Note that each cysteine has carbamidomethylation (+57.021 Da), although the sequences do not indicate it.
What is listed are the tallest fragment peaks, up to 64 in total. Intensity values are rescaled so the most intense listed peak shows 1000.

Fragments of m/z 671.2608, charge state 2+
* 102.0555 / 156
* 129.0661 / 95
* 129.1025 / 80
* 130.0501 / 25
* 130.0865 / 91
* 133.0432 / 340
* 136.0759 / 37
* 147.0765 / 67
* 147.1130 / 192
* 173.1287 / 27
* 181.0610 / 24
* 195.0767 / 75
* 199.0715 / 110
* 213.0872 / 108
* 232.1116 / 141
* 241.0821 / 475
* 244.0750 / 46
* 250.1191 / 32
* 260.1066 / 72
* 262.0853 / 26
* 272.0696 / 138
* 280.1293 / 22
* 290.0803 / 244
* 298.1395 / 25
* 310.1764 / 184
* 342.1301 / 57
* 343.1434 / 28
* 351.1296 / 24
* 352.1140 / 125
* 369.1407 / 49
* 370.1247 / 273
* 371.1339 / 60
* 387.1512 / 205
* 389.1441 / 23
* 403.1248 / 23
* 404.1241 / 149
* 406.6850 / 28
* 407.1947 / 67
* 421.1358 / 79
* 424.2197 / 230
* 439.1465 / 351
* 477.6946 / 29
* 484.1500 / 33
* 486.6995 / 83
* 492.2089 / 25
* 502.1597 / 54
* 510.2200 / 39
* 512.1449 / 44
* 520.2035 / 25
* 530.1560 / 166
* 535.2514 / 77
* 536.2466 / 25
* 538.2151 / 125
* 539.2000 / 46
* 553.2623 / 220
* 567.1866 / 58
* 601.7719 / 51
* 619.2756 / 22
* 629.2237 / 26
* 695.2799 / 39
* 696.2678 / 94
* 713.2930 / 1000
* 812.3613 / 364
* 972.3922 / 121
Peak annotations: [(147.1130, "y(1)"), (310.1764, "y(2)"), (424.2197, "y(3)"), (553.2623, "y(4)"), (713.2930, "y(5)"), (812.3613, "y(6)"), (406.6850, "y(6)++"), (972.3922, "y(7)"), (486.6995, "y(7)++"), (241.0821, "b(2)"), (370.1247, "b(3)"), (530.1560, "b(4)"), (629.2237, "b(5)"), (129.1025, "y(1)-H2O"), (130.0865, "y(1)-NH3"), (407.1947, "y(3)-NH3"), (535.2514, "y(4)-H2O"), (695.2799, "y(5)-H2O"), (696.2678, "y(5)-NH3"), (477.6946, "y(7)-H2O++"), (352.1140, "b(3)-H2O"), (512.1449, "b(4)-H2O"), (213.0872, "a(2)"), (342.1301, "a(3)"), (502.1597, "a(4)"), (232.1116, "int. CV-CO"), (260.1066, "int. CV"), (262.0853, "int. EC-CO"), (272.0696, "int. EC-H2O"), (290.0803, "int. EC"), (404.1241, "int. CEN"), (567.1866, "int. CENY"), (102.0555, "E immonium"), (133.0432, "C(cam) immonium"), (136.0759, "Y immonium")]
Possible peptides: {"[Gln->pyro-Glu]-QEECVCENYK": 0.99}
Modified residues: cyclisation to pyroglutamate on the N-terminus
Molecular formula: C54H80N14O22S2
Calculated monoisotopic mass: 1340.5013 Da
From protein: Epithelial cell adhesion molecule (EPCAM, P16422)
Neutral mass: 1340.507 Da
Order taken from the database: Q1-E2

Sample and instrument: Sample: Homo sapiens. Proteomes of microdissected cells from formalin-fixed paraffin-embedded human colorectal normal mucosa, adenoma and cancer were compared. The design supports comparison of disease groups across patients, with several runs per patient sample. The sample: material: colorectal tissue, microdissected cells (FFPE); clinical group: cancer. Precursors were fragmented using HCD.